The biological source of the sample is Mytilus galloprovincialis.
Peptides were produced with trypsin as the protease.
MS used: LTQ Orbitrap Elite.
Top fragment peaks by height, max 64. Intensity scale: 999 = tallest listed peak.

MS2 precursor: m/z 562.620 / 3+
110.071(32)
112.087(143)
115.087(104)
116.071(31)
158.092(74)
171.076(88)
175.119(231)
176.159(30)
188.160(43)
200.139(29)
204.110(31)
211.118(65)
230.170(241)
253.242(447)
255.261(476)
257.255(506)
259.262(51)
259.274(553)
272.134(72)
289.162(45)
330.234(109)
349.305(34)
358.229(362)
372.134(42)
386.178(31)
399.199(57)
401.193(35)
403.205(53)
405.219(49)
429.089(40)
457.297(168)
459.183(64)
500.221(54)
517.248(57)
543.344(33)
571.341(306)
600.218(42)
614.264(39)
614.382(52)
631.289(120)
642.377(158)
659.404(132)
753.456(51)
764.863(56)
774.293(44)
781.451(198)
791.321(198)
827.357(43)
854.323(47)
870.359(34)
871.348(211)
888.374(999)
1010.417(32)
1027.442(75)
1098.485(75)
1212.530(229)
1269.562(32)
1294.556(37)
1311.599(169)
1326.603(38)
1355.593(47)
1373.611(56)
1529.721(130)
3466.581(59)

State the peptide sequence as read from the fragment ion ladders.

The neutral mass is 1684.838 Da for the 3+ precursor at m/z 562.620.

y series, read from the C-terminus, beginning at water plus a proton (19.018):
y1 175.119: +156.101 = R
y2 289.162: +114.043 = N
y3 403.205: +114.043 = N
y4 517.248: +114.043 = N
y5 631.289: +114.041 = N
y6 791.321: +160.032 = C(+57.02)
y7 888.374: +97.053 = P
Between the last y ion and the whole peptide (MH+): 797.47 = a gap that this step does not resolve

From the N-terminus, the b series, with one proton (1.007) as its origin:
b1 358.229: +357.222 = Q with the terminal +229.16
b2 457.297: +99.068 = V
b3 571.341: +114.044 = N
b4 642.377: +71.036 = A

Across the two ladders, b 642.377 to the complement of y 888.374: 156.10 = R

The peptide assignment is [+229.1629]-QVNARPC[+57.0215]NNNNR, for which the calculated mass is 1684.838 Da.

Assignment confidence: confident, 99%
Assigned peaks:
112.087: immonium R-NH3
158.092: y1-NH3
175.119: y1
230.170: whole tag
272.134: y2-NH3
289.162: y2
330.234: a1
358.229: b1
372.134: int. PC[+57.0215]N
386.178: y3-NH3
403.205: y3
457.297: b2
500.221: y4-NH3
517.248: y4
543.344: a3
571.341: b3
600.218: int. PC[+57.0215]NNN
614.264: y5-NH3
614.382: a4
631.289: y5
642.377: b4
774.293: y6-NH3
781.451: b5-NH3
791.321: y6
871.348: y7-NH3
888.374: y7
1027.442: y8-NH3
1098.485: y9-NH3
1212.530: y10-NH3
1311.599: y11-NH3